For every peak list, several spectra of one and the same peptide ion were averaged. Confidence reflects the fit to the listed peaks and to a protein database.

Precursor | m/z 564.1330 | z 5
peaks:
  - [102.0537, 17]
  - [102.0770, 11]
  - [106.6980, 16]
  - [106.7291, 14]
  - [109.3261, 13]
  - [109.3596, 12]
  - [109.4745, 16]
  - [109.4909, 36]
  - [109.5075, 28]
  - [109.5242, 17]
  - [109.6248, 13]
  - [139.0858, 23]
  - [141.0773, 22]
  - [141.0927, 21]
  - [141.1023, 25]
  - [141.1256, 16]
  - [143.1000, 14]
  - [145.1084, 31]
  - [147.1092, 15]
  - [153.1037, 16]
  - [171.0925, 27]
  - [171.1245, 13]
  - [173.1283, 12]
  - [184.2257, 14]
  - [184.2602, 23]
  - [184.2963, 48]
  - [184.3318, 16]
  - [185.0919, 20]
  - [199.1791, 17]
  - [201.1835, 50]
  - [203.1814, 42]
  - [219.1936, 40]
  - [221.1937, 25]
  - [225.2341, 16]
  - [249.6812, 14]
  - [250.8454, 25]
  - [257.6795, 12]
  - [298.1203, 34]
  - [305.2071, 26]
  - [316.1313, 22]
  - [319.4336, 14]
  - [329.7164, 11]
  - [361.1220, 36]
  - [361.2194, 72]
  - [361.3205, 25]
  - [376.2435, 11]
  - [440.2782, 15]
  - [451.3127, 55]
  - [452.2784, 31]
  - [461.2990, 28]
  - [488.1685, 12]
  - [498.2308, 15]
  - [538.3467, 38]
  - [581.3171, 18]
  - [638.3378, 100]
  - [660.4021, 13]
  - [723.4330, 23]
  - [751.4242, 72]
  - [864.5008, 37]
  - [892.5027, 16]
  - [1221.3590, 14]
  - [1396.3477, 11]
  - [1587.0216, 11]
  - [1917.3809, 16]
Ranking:
1) [iTRAQ8plex]-FEGILLK[iTRAQ8plex]PSMVTPGAESK[iTRAQ8plex]: fairly high
Backbone bonds with an ion: 8 of 17 | Protein: Fructose-bisphosphate aldolase 2, chloroplastic (FBA2, Q944G9) | Taxon: Arabidopsis thaliana | Residues the ladder does not order: L6-T12, P13-E16
Explained peaks:
mz,ion
638.3378,b3+
751.4242,b4+
451.3127,y1+
538.3467,y2+
864.5008,b5+
298.1203,internal-PSM-H2O
452.2784,b1+
305.2071,cleaved tag
723.4330,a4+
316.1313,internal-PSM
581.3171,b2+
102.0537,imm(E)
892.5027,y6+

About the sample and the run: Organism(s): Arabidopsis thaliana. The fragments were produced by HCD.